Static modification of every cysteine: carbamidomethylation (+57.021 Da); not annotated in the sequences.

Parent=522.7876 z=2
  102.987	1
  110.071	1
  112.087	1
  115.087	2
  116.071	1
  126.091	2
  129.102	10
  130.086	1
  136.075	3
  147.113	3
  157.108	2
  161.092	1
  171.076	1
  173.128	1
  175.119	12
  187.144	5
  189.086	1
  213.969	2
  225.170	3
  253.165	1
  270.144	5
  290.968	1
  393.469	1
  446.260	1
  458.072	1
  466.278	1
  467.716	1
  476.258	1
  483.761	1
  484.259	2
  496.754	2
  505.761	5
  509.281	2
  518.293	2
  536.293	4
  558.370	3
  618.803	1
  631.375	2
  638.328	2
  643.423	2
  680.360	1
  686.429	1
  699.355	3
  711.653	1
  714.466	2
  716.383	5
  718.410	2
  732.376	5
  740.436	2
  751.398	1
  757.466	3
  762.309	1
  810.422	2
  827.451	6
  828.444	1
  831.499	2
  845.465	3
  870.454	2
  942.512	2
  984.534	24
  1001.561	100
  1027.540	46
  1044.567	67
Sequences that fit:
1) RIHEYK(+43.01)R (prob. 0.40)
2) something else (prob. 0.60)
Ions assigned: [(110.071, "imm H"), (112.087, "imm R-17"), (136.075, "imm Y"), (157.108, "y1-18"), (175.119, "y1"), (253.165, "b2-17"), (509.281, "y3"), (536.293, "b4"), (638.328, "y4"), (699.355, "b5"), (870.454, "b6"), (1044.567, "precursor")]

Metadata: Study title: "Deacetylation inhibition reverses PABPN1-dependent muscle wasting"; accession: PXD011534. Taxon: Mus musculus. Muscle protein reduced (DTT), alkylated (IAA), trypsin-digested; acetyl-lysine peptides enriched with PTMScan immunoaffinity beads, C18 cleanup; one-hour gradient on Q Exactive HF, technical duplicates. Conditions of this sample: genotype: PABPN1 knockdown (shRNA); extract: acetyl-lysine peptide enrichment. The peptides result from digestion with trypsin.